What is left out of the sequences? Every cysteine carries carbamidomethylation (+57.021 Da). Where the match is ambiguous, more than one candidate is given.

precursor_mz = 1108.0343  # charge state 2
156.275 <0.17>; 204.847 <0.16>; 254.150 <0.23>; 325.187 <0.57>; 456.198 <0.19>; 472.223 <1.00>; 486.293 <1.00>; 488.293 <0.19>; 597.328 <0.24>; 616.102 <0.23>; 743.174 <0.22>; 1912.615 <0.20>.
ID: (+26)-INAM(ox)IENIYGEFYEPLEK (low)
Fragment assignments: 254.150 (b2), 325.187 (b3), 472.223 (b4), 486.293 (y4), 597.328 (y5-H2O)

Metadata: The origin of the sample is Flavobacterium johnsoniae UW101. The sample: strain: UW101; extract: SDS-PAGE gel bands, trypsin digest. For digestion, trypsin was used. Which instrument? Orbitrap Fusion Lumos.